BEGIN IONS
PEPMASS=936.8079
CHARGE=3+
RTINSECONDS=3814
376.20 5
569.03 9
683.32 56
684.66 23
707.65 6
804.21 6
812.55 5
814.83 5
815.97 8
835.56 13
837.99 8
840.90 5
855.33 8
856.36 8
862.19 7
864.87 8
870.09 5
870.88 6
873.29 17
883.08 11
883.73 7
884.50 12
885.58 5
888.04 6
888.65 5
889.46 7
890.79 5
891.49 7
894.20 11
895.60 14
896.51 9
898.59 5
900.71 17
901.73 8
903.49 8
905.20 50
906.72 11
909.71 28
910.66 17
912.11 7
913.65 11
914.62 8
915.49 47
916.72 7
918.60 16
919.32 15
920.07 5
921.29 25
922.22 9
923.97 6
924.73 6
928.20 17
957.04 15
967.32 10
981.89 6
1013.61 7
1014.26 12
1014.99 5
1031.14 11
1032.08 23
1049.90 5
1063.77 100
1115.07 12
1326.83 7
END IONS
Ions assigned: 683.32: y6; 967.32: y9; 569.03: b6^2+; 864.87: b11^2+; 957.04: b13^2+; 1014.26: b14^2+; 1063.77: b15^2+; 835.56: a3
Suggested sequence: [TMT6plex]-K[TMT6plex]EM[Oxidation]SADVVC[Carbamidomethyl]M[Oxidation]SLANVPPGEQR (0.90)
PTMs: a TMT 6/10/11-plex tag on the N-terminus, a TMT 6/10/11-plex tag on K1, oxidation on M3, carbamidomethylation on C9 and oxidation on M10; Molecular formula: C111[13C]8H200N30[15N]2O39S3; Error: -0.1 ppm; Backbone bonds with an ion: 6 of 20; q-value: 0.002; Source protein: Splicing factor 3B subunit 3 (SF3B3, Q15393); Order not fixed by the main ion series: K1-D6, V7-S11, P16-R21

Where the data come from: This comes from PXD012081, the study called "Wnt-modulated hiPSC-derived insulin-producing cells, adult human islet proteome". Derived from Homo sapiens. Recorded for this sample: run type: fraction series; material: hiPSC-derived pancreatic endocrine cells and adult pancreatic islets (mixed in TMT pool); extract: basic pH reversed-phase peptide fraction. The protein sample was treated with trypsin for digestion. Precursors were fragmented using CID; instrument: Orbitrap Fusion. Fragment tolerance: 0.5 m/z.